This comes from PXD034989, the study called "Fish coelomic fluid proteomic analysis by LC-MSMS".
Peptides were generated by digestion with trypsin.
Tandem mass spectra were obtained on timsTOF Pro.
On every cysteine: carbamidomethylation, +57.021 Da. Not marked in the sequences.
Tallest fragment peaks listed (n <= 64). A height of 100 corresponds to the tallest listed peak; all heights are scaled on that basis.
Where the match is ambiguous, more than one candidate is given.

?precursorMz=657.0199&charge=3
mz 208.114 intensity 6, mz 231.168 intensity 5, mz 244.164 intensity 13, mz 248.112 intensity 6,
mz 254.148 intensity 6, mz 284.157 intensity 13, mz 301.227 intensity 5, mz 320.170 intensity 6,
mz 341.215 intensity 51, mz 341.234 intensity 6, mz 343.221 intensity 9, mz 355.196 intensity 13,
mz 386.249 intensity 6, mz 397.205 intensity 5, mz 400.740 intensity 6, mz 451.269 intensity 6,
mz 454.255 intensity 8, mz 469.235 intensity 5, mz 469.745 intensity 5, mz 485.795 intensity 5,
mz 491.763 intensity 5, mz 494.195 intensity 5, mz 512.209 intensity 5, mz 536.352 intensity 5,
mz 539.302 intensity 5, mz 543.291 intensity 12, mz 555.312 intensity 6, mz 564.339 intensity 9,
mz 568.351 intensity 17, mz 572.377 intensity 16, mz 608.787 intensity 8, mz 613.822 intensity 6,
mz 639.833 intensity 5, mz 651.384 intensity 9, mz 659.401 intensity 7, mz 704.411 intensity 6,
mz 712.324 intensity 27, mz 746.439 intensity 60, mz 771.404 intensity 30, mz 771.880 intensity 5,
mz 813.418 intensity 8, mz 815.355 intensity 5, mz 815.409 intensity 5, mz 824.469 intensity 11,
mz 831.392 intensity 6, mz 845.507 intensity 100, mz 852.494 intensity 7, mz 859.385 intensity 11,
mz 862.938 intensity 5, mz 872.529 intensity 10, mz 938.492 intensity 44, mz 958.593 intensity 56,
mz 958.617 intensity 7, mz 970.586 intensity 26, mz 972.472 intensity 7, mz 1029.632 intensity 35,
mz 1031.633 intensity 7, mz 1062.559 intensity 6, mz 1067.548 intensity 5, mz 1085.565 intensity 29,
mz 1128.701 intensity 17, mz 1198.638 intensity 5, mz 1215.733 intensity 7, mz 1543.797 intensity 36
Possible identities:
1. IILSHSATDFLLDAMPPK | confident
Modifications: none
Explained intensity: 27%
Cleavages seen: 10 of 17
Precursor neutral mass: 1968.038 Da
Order not fixed by the main ion series: A7-D9, L12-D13, A14-M15, P17-K18
Annotated peaks: 244.164 y2 | 341.215 y3 | 543.291 y5 | 771.404 y7 | 771.880 y14(2+) | 815.409 y15(2+) | 564.339 b5 | 651.384 b6 | 938.492 b9 | 469.745 b9(2+) | 1085.565 b10 | 1198.638 b11 | 862.938 y16-H2O(2+) | 704.411 b7-H2O | 1067.548 b10-H2O | 536.352 a5